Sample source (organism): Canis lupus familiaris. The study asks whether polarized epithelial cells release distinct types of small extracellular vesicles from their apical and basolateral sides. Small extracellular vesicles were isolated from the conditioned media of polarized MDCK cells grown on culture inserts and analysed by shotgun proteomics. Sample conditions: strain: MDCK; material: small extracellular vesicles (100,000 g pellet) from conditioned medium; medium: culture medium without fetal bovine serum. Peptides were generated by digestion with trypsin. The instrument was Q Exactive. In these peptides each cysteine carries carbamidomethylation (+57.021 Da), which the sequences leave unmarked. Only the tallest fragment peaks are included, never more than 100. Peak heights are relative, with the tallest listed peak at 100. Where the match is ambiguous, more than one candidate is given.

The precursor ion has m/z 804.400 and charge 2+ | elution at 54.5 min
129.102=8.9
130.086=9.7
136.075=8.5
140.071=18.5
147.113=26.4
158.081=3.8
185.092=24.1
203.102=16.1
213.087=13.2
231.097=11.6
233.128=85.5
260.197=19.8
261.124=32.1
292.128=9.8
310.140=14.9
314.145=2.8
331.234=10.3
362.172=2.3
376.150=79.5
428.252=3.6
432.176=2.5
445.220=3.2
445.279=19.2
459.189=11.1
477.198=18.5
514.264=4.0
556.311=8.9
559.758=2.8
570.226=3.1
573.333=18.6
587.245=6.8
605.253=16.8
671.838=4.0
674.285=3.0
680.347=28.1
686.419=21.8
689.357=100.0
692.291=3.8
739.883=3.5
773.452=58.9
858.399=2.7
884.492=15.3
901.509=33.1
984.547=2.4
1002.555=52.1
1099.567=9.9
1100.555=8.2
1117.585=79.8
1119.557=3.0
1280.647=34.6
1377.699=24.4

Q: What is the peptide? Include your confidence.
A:
  ETPYDTQSLQNALK (confident)

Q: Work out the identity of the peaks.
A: 689.357 y12^2, 233.128 internal-PY-CO, 1117.585 y10, 376.150 internal-PYD, 773.452 y7, 1002.555 y9, 1280.647 y11, 901.509 y8, 261.124 internal-PY, 680.347 y12-H2O^2, 147.113 y1, 1377.699 y12, 686.419 y6, 260.197 y2, 445.279 y4, 573.333 y5, 477.198 internal-TPYD, 605.253 internal-PYDTQ, 203.102 a2, 310.140 b3-H2O, 213.087 b2-H2O, 231.097 b2, 331.234 y3, 1099.567 y10-H2O, 130.086 y1-NH3, 556.311 y5-NH3, 129.102 y1-H2O, 136.075 imm Y, 1100.555 y10-NH3, 692.291 internal-PYDTQS, 428.252 y4-NH3, 739.883 y13^2, 314.145 internal-QNA, 984.547 y9-H2O, 362.172 internal-TPY